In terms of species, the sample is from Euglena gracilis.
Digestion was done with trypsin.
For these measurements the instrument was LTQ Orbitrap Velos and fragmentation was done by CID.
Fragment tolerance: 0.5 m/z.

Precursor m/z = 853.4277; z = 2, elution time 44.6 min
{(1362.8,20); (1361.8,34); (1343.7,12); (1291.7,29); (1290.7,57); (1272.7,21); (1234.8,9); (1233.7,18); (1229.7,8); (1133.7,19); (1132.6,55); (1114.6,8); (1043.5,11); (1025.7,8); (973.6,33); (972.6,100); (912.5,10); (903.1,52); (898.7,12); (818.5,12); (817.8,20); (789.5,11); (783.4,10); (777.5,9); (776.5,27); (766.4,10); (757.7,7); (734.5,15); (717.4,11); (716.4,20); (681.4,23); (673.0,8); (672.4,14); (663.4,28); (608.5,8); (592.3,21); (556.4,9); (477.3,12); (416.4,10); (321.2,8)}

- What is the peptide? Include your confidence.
  SSGIAGTC[Carbamidomethyl]PVLADGVSSK
Probability: 99%

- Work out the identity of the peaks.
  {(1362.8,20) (y14 iso1); (1361.8,34) (y14); (1343.7,12) (y14-H2O); (1291.7,29) (y13 iso1); (1290.7,57) (y13); (1272.7,21) (y13-H2O); (1234.8,9) (y12 iso1); (1233.7,18) (y12); (1229.7,8) (b13); (1133.7,19) (y11 iso1); (1132.6,55) (y11); (1114.6,8) (?); (1043.5,11) (b11); (1025.7,8) (b11-H2O); (973.6,33) (y10 iso1); (972.6,100) (y10); (912.5,10) (b10-H2O); (903.1,52) (?); (898.7,12) (?); (818.5,12) (?); (817.8,20) (?); (789.5,11) (?); (783.4,10) (?); (777.5,9) (y8 iso1); (776.5,27) (y8); (766.4,10) (?); (757.7,7) (y16-H2O(2+)); (734.5,15) (b8); (717.4,11) (b8-H2O iso1); (716.4,20) (b8-H2O); (681.4,23) (y14(2+)); (673.0,8) (?); (672.4,14) (y14-H2O(2+)); (663.4,28) (y7); (608.5,8) (y12-H2O(2+)); (592.3,21) (y6); (556.4,9) (b7-H2O); (477.3,12) (y5); (416.4,10) (b5); (321.2,8) (y3)}

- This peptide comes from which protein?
  Oxygen-evolving enhancer protein 1, chloroplastic (PSBO, P46483), residues 111 to 128.

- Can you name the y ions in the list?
  y3, y5, y6, y7, y8, y10, y11, y12, y13 and y14.

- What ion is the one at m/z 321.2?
  The peak at m/z 321.2 is y3: the last 3 residues (SSK), charge 1+.

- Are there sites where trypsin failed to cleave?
  The peptide contains none.